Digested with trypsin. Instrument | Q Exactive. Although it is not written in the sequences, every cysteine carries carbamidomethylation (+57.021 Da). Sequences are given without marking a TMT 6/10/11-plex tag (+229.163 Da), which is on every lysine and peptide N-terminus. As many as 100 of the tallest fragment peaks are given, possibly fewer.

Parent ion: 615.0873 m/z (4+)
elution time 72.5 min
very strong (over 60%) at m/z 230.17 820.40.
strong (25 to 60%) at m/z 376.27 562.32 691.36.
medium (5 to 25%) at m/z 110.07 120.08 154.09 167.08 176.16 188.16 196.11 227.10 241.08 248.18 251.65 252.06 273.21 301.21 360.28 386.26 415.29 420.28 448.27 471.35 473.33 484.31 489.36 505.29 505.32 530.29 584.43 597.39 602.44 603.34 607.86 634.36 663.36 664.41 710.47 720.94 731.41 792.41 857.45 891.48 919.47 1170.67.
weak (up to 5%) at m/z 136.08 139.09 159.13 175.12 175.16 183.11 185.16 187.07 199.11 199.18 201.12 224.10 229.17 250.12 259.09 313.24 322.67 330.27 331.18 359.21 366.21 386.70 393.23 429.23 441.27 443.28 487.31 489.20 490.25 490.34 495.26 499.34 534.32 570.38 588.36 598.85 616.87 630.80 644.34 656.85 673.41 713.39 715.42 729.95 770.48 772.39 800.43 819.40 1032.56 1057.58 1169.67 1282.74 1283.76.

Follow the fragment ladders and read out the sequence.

A precursor at m/z 615.0873 with charge 4+ means a neutral mass of 2456.320 Da.

y series, C-terminal end first, starting from the mass of water plus a proton (19.018):
y1 376.27: +357.25 = K(+229.16)
y3 634.36: +258.09 = a mass that would fit E + E
y4 731.41: +97.05 = P
What remains between the final y ion and the whole peptide (MH+)? 1725.92 = residues left unassigned

With a proton (1.007) as the starting point, the b ladder from the N-terminus reads:
b1 301.21: +300.20 = A with the terminal +229.16
b2 448.27: +147.06 = F
b3 505.29: +57.02 = G
b4 562.32: +57.03 = G
b5 691.36: +129.04 = E
b6 820.40: +129.04 = E
b7 919.47: +99.07 = V
b8 1032.56: +113.09 = L/I

b 1032.56 plus y 731.41 differs from the neutral mass plus two protons by 694.36 = residues left unassigned

The steps fix AFGGEEVL[694.36]P[258.09]K, where a mass stands for residues that they leave open. Read L as L or I.

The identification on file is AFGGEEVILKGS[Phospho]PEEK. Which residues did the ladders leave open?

694.36 Da is LK[TMT6plex]GS[Phospho], whose residues add up to 694.362.
258.09 Da is EE, whose residues add up to 258.085.
Whole peptide: calculated 2456.317 Da, measured 2456.320.

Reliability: almost certain
Fragment assignments:
120.08  imm(F)
187.07  int GE
199.11  int PE-CO
227.10  int PE
230.17  tag ion
241.08  int EE-H2O
259.09  int EE
273.21  a(1)
301.21  b(1)
366.21  y(4) 2+
376.27  y(1)
415.29  int KG
420.28  a(2)
429.23  y(6)-H3PO4 2+
448.27  b(2)
471.35  int LK
487.31  y(2)-H2O
505.29  b(3)
534.32  a(4)
562.32  b(4)
584.43  int ILK
607.86  y(7)-H3PO4 2+
634.36  y(3)
656.85  y(7) 2+
663.36  a(5)
664.41  y(8)-H3PO4 2+
691.36  b(5)
713.39  y(8) 2+
720.94  y(9)-H3PO4 2+
731.41  y(4)
770.48  y(10)-H3PO4 2+
792.41  a(6)
800.43  y(5)-H3PO4
820.40  b(6)
857.45  y(6)-H3PO4
891.48  a(7)
919.47  b(7)
1032.56  b(8)